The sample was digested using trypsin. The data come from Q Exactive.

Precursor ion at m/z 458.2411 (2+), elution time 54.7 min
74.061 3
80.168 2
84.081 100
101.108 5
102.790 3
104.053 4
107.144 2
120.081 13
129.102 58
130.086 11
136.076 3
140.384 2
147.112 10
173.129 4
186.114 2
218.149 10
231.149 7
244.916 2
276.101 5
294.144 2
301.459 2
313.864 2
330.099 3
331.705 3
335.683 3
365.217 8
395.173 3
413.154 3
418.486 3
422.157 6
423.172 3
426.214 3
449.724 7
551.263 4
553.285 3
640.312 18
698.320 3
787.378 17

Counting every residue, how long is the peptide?
The peptide is 8 residues long.

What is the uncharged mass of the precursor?
It comes to 914.468 Da, via (m/z − 1.00728) × 2.

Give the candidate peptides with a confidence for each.
KFSGMFAK (0.99)

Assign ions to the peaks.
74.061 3 unassigned
80.168 2 unassigned
84.081 100 imm K-NH3
101.108 5 a1
102.790 3 unassigned
104.053 4 imm M
107.144 2 unassigned
120.081 13 imm F
129.102 58 y1-H2O
130.086 11 y1-NH3
136.076 3 unassigned
140.384 2 unassigned
147.112 10 y1
173.129 4 unassigned
186.114 2 unassigned
218.149 10 y2
231.149 7 unassigned
244.916 2 unassigned
276.101 5 internal SGM
294.144 2 unassigned
301.459 2 unassigned
313.864 2 unassigned
330.099 3 unassigned
331.705 3 unassigned
335.683 3 unassigned
365.217 8 y3
395.173 3 unassigned
413.154 3 unassigned
418.486 3 unassigned
422.157 6 unassigned
423.172 3 unassigned
426.214 3 unassigned
449.724 7 parent-NH3++
551.263 4 b5
553.285 3 unassigned
640.312 18 y6
698.320 3 unassigned
787.378 17 y7

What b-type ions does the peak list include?
b5.

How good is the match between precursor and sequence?
Theoretical m/z 458.2415; mass error -0.8 ppm.

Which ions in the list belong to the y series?
y1, y2, y3, y6 and y7.